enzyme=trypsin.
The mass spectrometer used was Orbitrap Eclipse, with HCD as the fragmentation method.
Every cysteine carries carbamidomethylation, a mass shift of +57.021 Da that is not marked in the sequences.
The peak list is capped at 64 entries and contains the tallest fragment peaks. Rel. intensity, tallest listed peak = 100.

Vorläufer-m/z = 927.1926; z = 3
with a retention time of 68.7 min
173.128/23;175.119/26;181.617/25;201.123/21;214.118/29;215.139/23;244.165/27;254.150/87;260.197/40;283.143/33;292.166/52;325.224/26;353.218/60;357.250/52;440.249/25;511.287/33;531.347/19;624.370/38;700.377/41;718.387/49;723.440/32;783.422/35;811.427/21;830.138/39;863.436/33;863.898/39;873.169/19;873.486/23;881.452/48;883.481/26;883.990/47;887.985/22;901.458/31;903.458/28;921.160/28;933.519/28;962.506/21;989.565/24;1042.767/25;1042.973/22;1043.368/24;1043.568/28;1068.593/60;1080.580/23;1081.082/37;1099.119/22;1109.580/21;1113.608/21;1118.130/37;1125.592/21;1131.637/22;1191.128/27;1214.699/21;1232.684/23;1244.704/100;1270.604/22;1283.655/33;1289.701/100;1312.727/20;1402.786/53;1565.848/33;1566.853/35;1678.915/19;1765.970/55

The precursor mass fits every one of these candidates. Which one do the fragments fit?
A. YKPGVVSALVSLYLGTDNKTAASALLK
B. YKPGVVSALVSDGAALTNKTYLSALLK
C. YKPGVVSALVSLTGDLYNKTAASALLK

YKPGVVSALVSLYLGTDNKTAASALLK, option A. The number of matched b and y ions is 17 for A, 10 for B and 13 for C.

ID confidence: 0.99
Fragment annotation: 254.150 internal-PGV; 260.197 y2; 292.166 b2; 353.218 internal-PGVV; 440.249 internal-PGVVS; 511.287 internal-PGVVSA; 531.347 y5; 783.422 y15 2+; 830.138 y25 3+; 873.486 b17-H2O 2+; 883.481 y17 2+; 883.990 y17 2+ isotope; 989.565 y19 2+; 1068.593 y21 2+; 1080.580 b21-H2O 2+; 1081.082 b21-NH3 2+; 1113.608 y11-H2O; 1118.130 y22 2+; 1131.637 y11; 1214.699 b12; 1232.684 y12; 1244.704 y25 2+; 1289.701 y13; 1402.786 y14; 1565.848 y15; 1566.853 y15 isotope; 1678.915 y16; 1765.970 y17